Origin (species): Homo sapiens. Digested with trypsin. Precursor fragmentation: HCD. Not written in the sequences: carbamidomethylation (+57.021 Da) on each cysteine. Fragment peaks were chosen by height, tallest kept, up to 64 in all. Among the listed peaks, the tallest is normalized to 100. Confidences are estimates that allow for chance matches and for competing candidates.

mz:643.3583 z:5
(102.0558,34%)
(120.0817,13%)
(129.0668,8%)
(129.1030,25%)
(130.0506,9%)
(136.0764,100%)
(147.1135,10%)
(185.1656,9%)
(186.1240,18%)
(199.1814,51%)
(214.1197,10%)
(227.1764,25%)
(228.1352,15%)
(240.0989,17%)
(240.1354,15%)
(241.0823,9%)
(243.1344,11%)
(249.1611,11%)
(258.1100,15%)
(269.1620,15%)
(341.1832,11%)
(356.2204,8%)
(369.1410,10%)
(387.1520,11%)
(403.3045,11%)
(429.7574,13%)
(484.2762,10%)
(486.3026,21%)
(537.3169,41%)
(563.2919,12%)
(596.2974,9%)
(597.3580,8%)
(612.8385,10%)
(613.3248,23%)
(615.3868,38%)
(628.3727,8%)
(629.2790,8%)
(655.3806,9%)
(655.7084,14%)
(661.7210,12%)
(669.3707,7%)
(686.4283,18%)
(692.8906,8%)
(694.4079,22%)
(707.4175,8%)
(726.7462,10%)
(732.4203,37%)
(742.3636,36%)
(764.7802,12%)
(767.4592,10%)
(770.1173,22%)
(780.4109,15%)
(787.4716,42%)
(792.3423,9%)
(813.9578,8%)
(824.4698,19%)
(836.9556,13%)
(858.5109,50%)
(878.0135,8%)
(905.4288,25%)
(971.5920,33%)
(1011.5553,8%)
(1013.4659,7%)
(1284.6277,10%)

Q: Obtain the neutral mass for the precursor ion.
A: 3211.755 Da. Working: subtract the proton mass 1.00728 from the m/z, then multiply by 5.

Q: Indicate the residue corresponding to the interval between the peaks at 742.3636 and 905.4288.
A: For a gap of 163.0652, the match is tyrosine (Y), with residue mass 163.0633.

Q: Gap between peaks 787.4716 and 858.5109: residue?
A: The spacing of 71.0393 matches alanine (A), whose residue mass is 71.0371.

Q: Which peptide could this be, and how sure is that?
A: LIEQEEYLNVQVKELEANVLATAPDKKK (prob. 0.99)

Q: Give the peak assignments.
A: Imm-E 102.0558 | y1-H2O 129.1030 | Imm-Y 136.0764 | y1 147.1135 | int(NV-CO) 186.1240 | a2 199.1814 | int(NV) 214.1197 | b2 227.1764 | int(LN) 228.1352 | int(EQ-H2O) 240.0989 | int(IE) 243.1344 | int(EQ) 258.1100 | int(PDK) 341.1832 | b3 356.2204 | int(EQE-H2O) 369.1410 | int(EQE) 387.1520 | y3 403.3045 | y8++ 429.7574 | b4 484.2762 | y9++ 486.3026 | b5-NH3 596.2974 | b5 613.3248 | y5 615.3868 | y12++ 628.3727 | y6 686.4283 | y13++ 692.8906 | y19+++ 694.4079 | y20+++ 732.4203 | b6 742.3636 | y21+++ 770.1173 | y7 787.4716 | y15++ 813.9578 | y22+++ 824.4698 | y8 858.5109 | y16++ 878.0135 | b7 905.4288 | y9 971.5920

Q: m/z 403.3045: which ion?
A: That peak, m/z 403.3045, is y3: the last 3 residues (KKK), charge 1+.